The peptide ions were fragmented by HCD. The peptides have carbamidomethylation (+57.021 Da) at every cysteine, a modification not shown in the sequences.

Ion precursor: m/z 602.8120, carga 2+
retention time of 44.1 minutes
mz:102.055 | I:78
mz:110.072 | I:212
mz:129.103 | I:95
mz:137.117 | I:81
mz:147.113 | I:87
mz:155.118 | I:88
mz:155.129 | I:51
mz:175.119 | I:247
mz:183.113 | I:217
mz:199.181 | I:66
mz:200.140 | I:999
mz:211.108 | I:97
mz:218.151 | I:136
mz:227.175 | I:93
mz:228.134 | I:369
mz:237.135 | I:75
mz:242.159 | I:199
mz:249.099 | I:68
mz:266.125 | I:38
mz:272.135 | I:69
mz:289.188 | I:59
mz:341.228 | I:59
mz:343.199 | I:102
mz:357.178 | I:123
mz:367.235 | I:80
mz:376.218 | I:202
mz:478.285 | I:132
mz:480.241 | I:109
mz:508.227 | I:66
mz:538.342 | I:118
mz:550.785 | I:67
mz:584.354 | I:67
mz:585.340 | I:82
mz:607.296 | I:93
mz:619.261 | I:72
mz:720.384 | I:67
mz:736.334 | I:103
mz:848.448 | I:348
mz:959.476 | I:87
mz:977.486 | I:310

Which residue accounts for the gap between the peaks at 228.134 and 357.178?
Taking the difference yields 129.044, in agreement with glutamate (E), residue mass 129.043.

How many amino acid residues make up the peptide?
Length: 11 residues.

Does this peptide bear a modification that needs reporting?
Yep: deamidation on N5.

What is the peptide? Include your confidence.
INELN[Deamidated]MLSAAK
Confidence in the match: 90%

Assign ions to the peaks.
  200.140 a2
  228.134 b2
  848.448 y8
  977.486 y9
  376.218 y4
  218.151 y2
  357.178 b3
  480.241 y9-18(2+)
  343.199 int(LSAA)
  211.108 b2-17
  129.103 y1-18
  147.113 y1
  959.476 y9-18
  102.055 immonium E
  289.188 y3

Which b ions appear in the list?
b2 and b3.

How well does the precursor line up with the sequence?
Theory gives m/z 602.8157; the error is then -6.2 ppm.

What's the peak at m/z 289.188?
Ion y3 is the peak at m/z 289.188: the last 3 residues (AAK), charge 1+.

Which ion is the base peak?
The m/z 200.140 peak is a2, meaning the first 2 residues (IN), charge 1+, minus CO.